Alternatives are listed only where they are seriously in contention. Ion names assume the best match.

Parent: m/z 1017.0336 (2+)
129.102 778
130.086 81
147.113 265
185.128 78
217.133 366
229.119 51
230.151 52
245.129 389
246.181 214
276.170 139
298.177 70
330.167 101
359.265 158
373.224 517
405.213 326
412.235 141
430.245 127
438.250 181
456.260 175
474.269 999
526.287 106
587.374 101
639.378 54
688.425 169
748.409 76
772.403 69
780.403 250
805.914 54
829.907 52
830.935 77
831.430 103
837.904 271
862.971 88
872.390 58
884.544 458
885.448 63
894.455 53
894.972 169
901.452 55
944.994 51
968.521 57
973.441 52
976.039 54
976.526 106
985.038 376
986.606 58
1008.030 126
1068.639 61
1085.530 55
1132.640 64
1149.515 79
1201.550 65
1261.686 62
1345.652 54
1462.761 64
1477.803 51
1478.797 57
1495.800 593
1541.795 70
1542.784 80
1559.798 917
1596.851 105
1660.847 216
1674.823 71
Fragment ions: 147.113 [y1], 246.181 [y2], 359.265 [y3], 587.374 [y5], 688.425 [y6], 884.544 [y8], 1132.640 [y10], 1261.686 [y11], 1462.761 [y13], 1660.847 [y15], 830.935 [y15²⁺], 894.972 [y16²⁺], 968.521 [y17²⁺], 245.129 [b2], 373.224 [b3], 474.269 [b4], 772.403 [b7], 901.452 [b8], 1149.515 [b10], 1345.652 [b12], 1559.798 [b14], 780.403 [b14²⁺], 1674.823 [b15], 837.904 [b15²⁺], 894.455 [b16²⁺], 129.102 [y1-H2O], 130.086 [y1-NH3], 1495.800 [y14-CH4SO], 1542.784 [y14-NH3], 1596.851 [y15-CH4SO], 862.971 [y16-CH4SO²⁺], 456.260 [b4-H2O], 1085.530 [b10-CH4SO], 1541.795 [b14-H2O], 885.448 [b16-H2O²⁺], 217.133 [a2], 985.038 [parent-CH4SO²⁺], 1008.030 [parent-H2O²⁺], 229.119 [internal-ID], 230.151 [internal-KT], 276.170 [internal-FK], 298.177 [internal-TPV], 330.167 [internal-TID], 526.287 [internal-PVTID], 831.430 [y15²⁺+i]
Likeliest peptide: PFKTPSNEM[Oxidation]TPVTIDLVK
Confidence: 0.99
Lower-ranked matches: nothing close
Molecular formula: C91H149N21O29S; Mass error: -1.2 ppm; Matched intensity: 85%; Bonds covered: 14 of 17; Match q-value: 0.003; From protein: PAX3- and PAX7-binding protein 1 (PAXBP1, Q9Y5B6); Species: Homo sapiens; Measured neutral mass: 2032.053 Da; Stretches of unproven order: S6-N7, M9-T10, P11-V12

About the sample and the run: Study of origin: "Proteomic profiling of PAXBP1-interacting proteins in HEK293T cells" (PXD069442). The biological material was derived from Homo sapiens. Sample details: strain: HEK293T; material: cells; extract: in-gel tryptic digest of gel slices. Protein cleavage by trypsin. Note that the data were acquired on Orbitrap Fusion with HCD fragmentation.